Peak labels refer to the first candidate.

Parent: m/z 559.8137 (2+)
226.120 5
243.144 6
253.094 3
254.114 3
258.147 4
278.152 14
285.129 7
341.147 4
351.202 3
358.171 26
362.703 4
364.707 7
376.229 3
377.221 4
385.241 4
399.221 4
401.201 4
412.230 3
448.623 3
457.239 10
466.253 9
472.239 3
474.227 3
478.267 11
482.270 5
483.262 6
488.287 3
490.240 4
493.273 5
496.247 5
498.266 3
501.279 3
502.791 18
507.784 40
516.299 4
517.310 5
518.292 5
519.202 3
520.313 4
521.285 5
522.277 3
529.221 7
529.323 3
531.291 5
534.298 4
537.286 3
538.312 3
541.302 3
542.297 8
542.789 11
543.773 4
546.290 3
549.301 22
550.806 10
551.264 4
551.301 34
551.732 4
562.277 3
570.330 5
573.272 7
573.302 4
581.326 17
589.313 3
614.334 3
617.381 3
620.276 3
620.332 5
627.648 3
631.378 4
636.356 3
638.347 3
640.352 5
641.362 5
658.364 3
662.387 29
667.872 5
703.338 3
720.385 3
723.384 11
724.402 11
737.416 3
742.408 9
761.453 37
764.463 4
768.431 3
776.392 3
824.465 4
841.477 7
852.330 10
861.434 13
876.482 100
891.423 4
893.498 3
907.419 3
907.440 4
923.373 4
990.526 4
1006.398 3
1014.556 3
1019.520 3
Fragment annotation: 226.120 is b2-NH3, 243.144 is b2, 278.152 is y2, 341.147 is b3-NH3, 358.171 is b3, 362.703 is b7-H2O++, 377.221 is y3, 385.241 is internal-VLAT, 399.221 is internal-DVLA, 412.230 is b8-H2O++, 457.239 is b4, 478.267 is y4, 502.791 is y9++, 531.291 is y5-H2O, 549.301 is y5, 550.806 is precursor-H2O++, 551.301 is precursor-NH3++, 570.330 is b5, 641.362 is b6, 662.387 is y6, 724.402 is b7-H2O, 742.408 is b7, 761.453 is y7, 841.477 is b8, 876.482 is y8
Candidate sequences:
  NKDVLATVMK - high, 99%
PTMs: none; Elemental formula: C48H87N13O15S; Monoisotopic mass: 1117.6165 Da; Precursor error: -3.3 ppm; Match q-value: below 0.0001; Observed mass: 1117.613 Da; Order not shown by the fragments: M9-K10

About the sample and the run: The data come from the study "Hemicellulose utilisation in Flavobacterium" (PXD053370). The sample is from Flavobacterium sp. F52. Conditions of this sample: material: whole cells; medium: minimal A medium with glucose. Proteins were cut into peptides with trypsin. Which instrument? Orbitrap Fusion.